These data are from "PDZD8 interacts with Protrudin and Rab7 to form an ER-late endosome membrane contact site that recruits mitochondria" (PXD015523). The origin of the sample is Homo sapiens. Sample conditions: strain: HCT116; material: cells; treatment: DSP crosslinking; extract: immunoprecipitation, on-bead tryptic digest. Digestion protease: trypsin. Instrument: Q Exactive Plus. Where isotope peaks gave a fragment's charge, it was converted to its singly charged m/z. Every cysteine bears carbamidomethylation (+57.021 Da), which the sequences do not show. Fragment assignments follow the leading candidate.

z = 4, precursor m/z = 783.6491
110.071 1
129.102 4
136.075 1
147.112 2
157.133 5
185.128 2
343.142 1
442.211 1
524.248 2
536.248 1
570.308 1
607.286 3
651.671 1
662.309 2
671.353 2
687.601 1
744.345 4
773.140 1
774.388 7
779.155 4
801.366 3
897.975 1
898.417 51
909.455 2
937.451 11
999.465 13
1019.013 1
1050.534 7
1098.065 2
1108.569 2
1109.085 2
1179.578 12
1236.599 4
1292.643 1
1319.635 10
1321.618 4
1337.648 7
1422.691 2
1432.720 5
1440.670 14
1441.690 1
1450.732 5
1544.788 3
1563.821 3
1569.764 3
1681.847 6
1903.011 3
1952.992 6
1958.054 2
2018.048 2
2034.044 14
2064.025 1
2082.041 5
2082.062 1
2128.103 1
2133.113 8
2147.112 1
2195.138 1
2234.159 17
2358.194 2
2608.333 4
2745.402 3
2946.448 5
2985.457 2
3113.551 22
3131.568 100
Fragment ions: 147.112 = y1 +K | 536.248 = y4 +CTQ | 607.286 = y5 +A | 744.345 = y6 +H | 801.366 = y7 +G | 898.417 = y8 +P | 999.465 = y9 +T | 1440.670 = y13 | 1681.847 = y15 +LK | 897.975 = y16²⁺ +L | 1952.992 = y18 +GT | 651.671 = y18³⁺ | 2082.041 = y19 +E | 2195.138 = y20 +L | 1098.065 = y20²⁺ | 2358.194 = y21 +Y | 2608.333 = y23 +HI | 2745.402 = y24 +H | 185.128 = b2 +AL | 524.248 = b5 +SDH | 774.388 = b7 +HI | 937.451 = b8 +Y | 1050.534 = b9 +L | 1179.578 = b10 +E | 1236.599 = b11 +G | 1337.648 = b12 +T | 1450.732 = b13 +L | 1563.821 = b14 +L | 1903.011 = b17 +KPN | 2034.044 = b18 +M | 2133.113 = b19 +V | 2234.159 = b20 +T | 2985.457 = b27 | 129.102 = y1-H2O | 2064.025 = y19-H2O | 1319.635 = b12-H2O | 1432.720 = b13-H2O | 1108.569 = b20-H2O²⁺ | 157.133 = a2 | 909.455 = a8 | 3131.568 = precursor | 343.142 = int. PNM | 442.211 = int. PNMV | 110.071 = Imm-H | 136.075 = Imm-Y
Proposed sequence: ALSDHHIYLEGTLLKPNMVTPGHACTQK, 99%
Calculated mass: 3130.5692 Da | Backbone bonds with an ion: 21 of 27 | Protein: Fructose-bisphosphate aldolase A (ALDOA, P04075) | Protein positions: 216-243 | Order taken from the database: A1-L2, S3-D4, H6-I7, P16-N17, C25-Q27